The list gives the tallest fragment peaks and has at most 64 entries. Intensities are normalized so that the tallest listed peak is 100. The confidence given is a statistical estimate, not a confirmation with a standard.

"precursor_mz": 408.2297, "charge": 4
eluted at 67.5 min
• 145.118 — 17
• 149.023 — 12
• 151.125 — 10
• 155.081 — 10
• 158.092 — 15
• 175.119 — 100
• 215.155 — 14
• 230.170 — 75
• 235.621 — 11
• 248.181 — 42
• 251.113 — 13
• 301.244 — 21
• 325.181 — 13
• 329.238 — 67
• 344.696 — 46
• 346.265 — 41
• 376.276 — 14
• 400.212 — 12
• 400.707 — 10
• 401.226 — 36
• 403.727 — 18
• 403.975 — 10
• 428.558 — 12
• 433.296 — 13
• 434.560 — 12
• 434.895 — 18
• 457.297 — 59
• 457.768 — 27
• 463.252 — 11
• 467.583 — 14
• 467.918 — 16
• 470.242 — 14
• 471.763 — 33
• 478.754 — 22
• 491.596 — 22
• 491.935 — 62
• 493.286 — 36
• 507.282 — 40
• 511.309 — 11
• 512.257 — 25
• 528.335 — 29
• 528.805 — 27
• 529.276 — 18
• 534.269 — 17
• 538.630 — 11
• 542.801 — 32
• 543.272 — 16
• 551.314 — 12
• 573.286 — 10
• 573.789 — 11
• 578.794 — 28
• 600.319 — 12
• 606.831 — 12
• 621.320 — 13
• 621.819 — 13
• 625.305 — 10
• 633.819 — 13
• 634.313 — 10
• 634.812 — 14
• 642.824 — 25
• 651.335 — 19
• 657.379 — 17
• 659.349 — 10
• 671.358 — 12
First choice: (tmt)-VQAEREAAQSRR (99%)
PTMs: a TMT 6/10/11-plex tag on the N-terminus
Error: -0.8 ppm
Matched intensity: 58%
Backbone bonds with an ion: 9 of 11
Observed mass: 1628.890 Da
Marked peaks:
| m/z | ion |
|---|---|
| 158.092 | y1-NH3 |
| 175.119 | y1 |
| 230.170 | whole tag |
| 301.244 | a1 |
| 325.181 | y8+++ |
| 329.238 | b1 |
| 344.696 | y6++ |
| 400.212 | y7-H2O++ |
| 400.707 | y7-NH3++ |
| 401.226 | y3-NH3 |
| 403.727 | precursor-H2O++++ |
| 403.975 | precursor-NH3++++ |
| 434.560 | y11+++ |
| 434.895 | y11+++ M+1 |
| 457.297 | b2 |
| 463.252 | b6-NH3++ |
| 471.763 | b6++ |
| 478.754 | y8-NH3++ |
| 507.282 | b7++ |
| 511.309 | b3-NH3 |
| 528.335 | b3 |
| 542.801 | b8++ |
| 543.272 | y9-NH3++ |
| 578.794 | y10-NH3++ |
| 600.319 | y5-NH3 |
| 606.831 | b9++ |
| 642.824 | y11-NH3++ |
| 651.335 | y11++ |
| 657.379 | b4 |
| 671.358 | y6-NH3 |

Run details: The sample was sourced from Homo sapiens. Recorded for this sample: material: lung tissue; clinical group: never-smoker lung adenocarcinoma without EGFR or ALK alteration; extract: tryptic peptides, high-pH reversed-phase fraction, global proteome; fraction: 22. Cleaved with trypsin. How were the spectra acquired? On Q Exactive, using HCD.